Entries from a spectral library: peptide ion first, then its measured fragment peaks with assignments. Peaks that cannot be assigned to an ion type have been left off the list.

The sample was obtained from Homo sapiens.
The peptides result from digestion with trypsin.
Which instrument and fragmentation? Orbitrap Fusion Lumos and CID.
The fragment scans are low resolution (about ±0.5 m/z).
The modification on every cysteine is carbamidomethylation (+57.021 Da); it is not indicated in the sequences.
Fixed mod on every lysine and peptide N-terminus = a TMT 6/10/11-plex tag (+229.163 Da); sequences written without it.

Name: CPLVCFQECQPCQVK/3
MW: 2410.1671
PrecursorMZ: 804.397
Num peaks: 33
376.3 37 y1
377.4 7 y1 iso1
390.2 7 b1
431.0 50 y5²⁺
475.4 17 y2
476.3 5 y2 iso1
568.0 5 b7²⁺
575.1 14 y7²⁺
600.4 11 b3
601.5 5 b3 iso1
603.5 12 y3
632.6 39 b8²⁺
639.5 5 y8²⁺
699.4 43 b4
700.4 17 b4 iso1
763.4 6 y4
776.6 10 b10²⁺
857.2 7 y11²⁺
859.5 16 b5
860.6 100 y5
861.5 51 y5 iso1
988.6 9 y6
989.6 6 y6 iso1
1006.5 13 b6
1007.5 10 b6 iso1
1018.4 9 b14²⁺
1134.6 13 b7
1148.6 6 y7
1149.6 5 y7 iso1
1263.6 14 b8
1423.7 4 b9
1551.7 18 b10
1552.7 28 y10
Match confidence: 0.99

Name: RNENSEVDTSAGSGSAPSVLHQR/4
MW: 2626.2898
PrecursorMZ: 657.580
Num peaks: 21
418.9 47 y7²⁺
440.3 11 y3
454.3 6 y8²⁺
472.3 10 a2
529.9 6 b7²⁺
553.4 14 y4
569.8 8 y11²⁺
587.4 18 b8²⁺
652.3 6 y5
681.5 16 b10²⁺
717.0 33 b11²⁺
739.5 10 y6
745.4 22 b12²⁺
789.1 15 b13²⁺
817.5 17 b14²⁺
836.5 100 y7
837.6 22 y7 iso1
861.1 31 b15²⁺
896.6 59 b16²⁺
907.5 20 y8
908.7 15 y8 iso1
Match confidence: 0.99

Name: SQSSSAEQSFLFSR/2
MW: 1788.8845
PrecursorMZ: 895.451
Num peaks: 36
317.2 11 b1
392.3 8 y3-NH3
409.2 10 y3
417.3 7 a2
445.3 18 b2
504.3 10 a3 or y4-H2O
522.3 9 y4
532.3 18 b3
591.4 8 a4
619.3 19 b4
669.5 14 y5
688.4 10 b5-H2O
706.5 24 b5
749.4 8 a6
756.5 21 y6
777.5 31 b6
866.5 11 y7-H2O
884.6 44 y7
886.6 100 precursor-H2O²⁺
906.5 43 b7
1013.6 24 y8
1034.5 25 b8
1084.7 24 y9
1103.7 18 b9-H2O
1121.6 19 b9
1171.6 32 y10
1240.7 9 y11-H2O or a10
1250.6 15 b10-H2O
1258.7 36 y11
1268.7 30 b10
1345.7 53 y12
1381.7 41 b11
1456.7 9 y13-NH3
1473.8 25 y13
1528.8 16 b12
1615.8 18 b13
Match confidence: 0.99